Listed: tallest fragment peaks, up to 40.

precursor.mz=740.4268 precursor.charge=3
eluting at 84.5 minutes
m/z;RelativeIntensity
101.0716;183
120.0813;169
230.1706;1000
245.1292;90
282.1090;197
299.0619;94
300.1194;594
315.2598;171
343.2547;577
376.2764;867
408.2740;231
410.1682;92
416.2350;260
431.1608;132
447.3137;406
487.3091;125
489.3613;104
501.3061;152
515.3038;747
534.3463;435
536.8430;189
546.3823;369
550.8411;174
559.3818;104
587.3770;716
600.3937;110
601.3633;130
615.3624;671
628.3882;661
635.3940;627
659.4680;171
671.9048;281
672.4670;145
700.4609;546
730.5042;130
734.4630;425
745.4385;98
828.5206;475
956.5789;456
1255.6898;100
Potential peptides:
1. (tmt)-LPFLQQPSDMVVTSAK(tmt)	0.99
PTMs: a TMT 6/10/11-plex tag on the N-terminus and a TMT 6/10/11-plex tag on K16
Chemical formula: C95[13C]8H169N21[15N]2O28S
Precursor error: +6.7 ppm
Backbone bonds with an ion: 11 of 15
Source protein: Perilipin-5 (Plin5, Q8BVZ1)
Protein positions: 119-134
Protein's organism: Mus musculus
Order not shown by the fragments: P2-F3, P7-D9, M10-V11
Interpreted peaks:
m/z 101.07: Imm-Q
m/z 120.08: Imm-F
m/z 230.17: intact tag
m/z 245.13: int(PF)
m/z 282.11: int(PSD-H2O)
m/z 300.12: int(PSD)
m/z 315.26: a1+
m/z 343.25: b1+
m/z 376.28: y1+
m/z 431.16: int(PSDM)
m/z 447.31: y2+
m/z 534.35: y3+
m/z 559.38: a3+
m/z 587.38: b3+
m/z 635.39: y4+
m/z 672.47: a4+
m/z 700.46: b4+
m/z 734.46: y5+
m/z 828.52: b5+
m/z 956.58: b6+
m/z 1255.69: b9+

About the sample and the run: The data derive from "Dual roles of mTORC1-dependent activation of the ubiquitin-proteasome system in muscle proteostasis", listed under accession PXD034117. The analysed material came from Mus musculus. Sample conditions: material: skeletal muscle. Proteolysis: trypsin. The mass spectrometer used for acquisition was Q Exactive HF.